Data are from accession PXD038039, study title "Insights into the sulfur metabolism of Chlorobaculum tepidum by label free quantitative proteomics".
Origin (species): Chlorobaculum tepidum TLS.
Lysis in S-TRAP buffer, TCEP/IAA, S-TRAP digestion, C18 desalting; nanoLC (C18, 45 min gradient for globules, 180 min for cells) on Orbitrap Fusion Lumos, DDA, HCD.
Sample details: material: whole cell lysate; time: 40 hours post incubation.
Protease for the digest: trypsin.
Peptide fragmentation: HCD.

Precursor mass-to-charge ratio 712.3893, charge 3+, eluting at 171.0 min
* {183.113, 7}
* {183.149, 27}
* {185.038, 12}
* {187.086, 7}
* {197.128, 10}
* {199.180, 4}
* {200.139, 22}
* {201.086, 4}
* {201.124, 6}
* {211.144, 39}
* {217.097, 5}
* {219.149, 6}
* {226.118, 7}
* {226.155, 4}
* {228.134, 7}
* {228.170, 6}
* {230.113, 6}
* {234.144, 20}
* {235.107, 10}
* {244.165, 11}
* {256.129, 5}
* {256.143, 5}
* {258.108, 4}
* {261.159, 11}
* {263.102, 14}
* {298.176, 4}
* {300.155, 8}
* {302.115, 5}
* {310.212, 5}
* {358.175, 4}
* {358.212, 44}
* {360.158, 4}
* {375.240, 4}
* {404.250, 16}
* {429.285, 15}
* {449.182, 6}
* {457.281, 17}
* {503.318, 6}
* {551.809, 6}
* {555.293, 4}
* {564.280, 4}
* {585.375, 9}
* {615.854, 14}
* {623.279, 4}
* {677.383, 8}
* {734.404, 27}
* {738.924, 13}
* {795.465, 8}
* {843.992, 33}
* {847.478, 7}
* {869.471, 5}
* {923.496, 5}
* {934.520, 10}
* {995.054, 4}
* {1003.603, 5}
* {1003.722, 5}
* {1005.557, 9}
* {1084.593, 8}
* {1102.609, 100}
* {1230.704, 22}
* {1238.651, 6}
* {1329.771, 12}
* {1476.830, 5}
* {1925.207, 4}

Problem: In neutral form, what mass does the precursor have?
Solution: 2134.146 Da, i.e. (m/z − 1.00728) × 3.

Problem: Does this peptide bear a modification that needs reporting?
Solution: No, none to report.

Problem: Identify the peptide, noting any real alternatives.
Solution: FDWPLFVKPASLGSSVGISK, probability 99%

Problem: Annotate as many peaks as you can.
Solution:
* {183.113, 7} int(SL-H2O)
* {183.149, 27} int(PL-CO)
* {185.038, 12} ?
* {187.086, 7} ?
* {197.128, 10} ?
* {199.180, 4} ?
* {200.139, 22} ?
* {201.086, 4} ?
* {201.124, 6} int(SL)
* {211.144, 39} int(PL)
* {217.097, 5} ?
* {219.149, 6} ?
* {226.118, 7} ?
* {226.155, 4} int(KP)
* {228.134, 7} ?
* {228.170, 6} int(VK)
* {230.113, 6} ?
* {234.144, 20} y2
* {235.107, 10} a2
* {244.165, 11} ?
* {256.129, 5} int(PAS)
* {256.143, 5} ?
* {258.108, 4} ?
* {261.159, 11} int(LF)
* {263.102, 14} b2
* {298.176, 4} ?
* {300.155, 8} ?
* {302.115, 5} int(DW)
* {310.212, 5} ?
* {358.175, 4} ?
* {358.212, 44} int(PLF)
* {360.158, 4} ?
* {375.240, 4} int(FVK)
* {404.250, 16} y4
* {429.285, 15} ?
* {449.182, 6} b3
* {457.281, 17} int(PLFV)
* {503.318, 6} y5
* {551.809, 6} y12 2+
* {555.293, 4} ?
* {564.280, 4} ?
* {585.375, 9} int(PLFVK)
* {615.854, 14} y13 2+
* {623.279, 4} ?
* {677.383, 8} y7
* {734.404, 27} y8
* {738.924, 13} y15 2+
* {795.465, 8} y16 2+
* {843.992, 33} y17 2+
* {847.478, 7} ?
* {869.471, 5} ?
* {923.496, 5} ?
* {934.520, 10} y10
* {995.054, 4} ?
* {1003.603, 5} ?
* {1003.722, 5} ?
* {1005.557, 9} y11
* {1084.593, 8} y12-H2O
* {1102.609, 100} y12
* {1230.704, 22} y13
* {1238.651, 6} ?
* {1329.771, 12} y14
* {1476.830, 5} y15
* {1925.207, 4} ?

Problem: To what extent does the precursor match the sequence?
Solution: The deviation from the calculated m/z of 712.3894 is -0.1 ppm.

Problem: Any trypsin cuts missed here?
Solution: There are none.